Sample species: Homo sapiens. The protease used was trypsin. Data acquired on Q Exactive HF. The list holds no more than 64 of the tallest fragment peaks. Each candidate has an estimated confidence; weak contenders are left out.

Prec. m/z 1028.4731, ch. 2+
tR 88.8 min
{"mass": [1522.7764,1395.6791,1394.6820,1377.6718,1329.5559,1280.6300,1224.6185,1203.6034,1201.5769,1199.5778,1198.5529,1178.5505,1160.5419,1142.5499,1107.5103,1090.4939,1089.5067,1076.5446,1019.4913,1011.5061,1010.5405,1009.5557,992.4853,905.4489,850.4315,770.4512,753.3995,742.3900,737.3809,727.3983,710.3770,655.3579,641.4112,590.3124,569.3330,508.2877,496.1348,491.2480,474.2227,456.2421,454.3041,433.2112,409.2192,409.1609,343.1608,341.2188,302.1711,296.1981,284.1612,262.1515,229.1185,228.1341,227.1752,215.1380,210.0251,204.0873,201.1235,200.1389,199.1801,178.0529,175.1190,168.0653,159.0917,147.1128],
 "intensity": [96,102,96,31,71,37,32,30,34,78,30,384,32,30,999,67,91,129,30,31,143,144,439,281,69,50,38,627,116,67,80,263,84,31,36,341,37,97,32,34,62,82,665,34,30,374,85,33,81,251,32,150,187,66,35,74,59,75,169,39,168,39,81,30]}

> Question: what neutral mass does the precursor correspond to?
The expression (m/z − 1.00728) × 2 evaluates to 2054.932 Da.

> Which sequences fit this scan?
LLNLDGTC[+47.9847]ADSYSFVFSR
Probability correct: 0.90

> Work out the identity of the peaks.
y1 175.1190
y2 262.1515
y3 409.2192
y4 508.2877
y5 655.3579
y6 742.3900
y7 905.4489
y8 992.4853
y9 1107.5103
y10 1178.5505
y11 1329.5559
b2 227.1752
b3 341.2188
b4 454.3041
b5 569.3330
b7 727.3983
y9-H2O 1089.5067
y9-NH3 1090.4939
y10-H2O 1160.5419
b7-NH3 710.3770
a2 199.1801
internal LN-CO 200.1389
internal LD-CO 201.1235
internal LN 228.1341
internal LD 229.1185
internal NLD 343.1608

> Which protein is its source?
Retinol-binding protein 4 (RBP4, P02753), residues 140 to 157.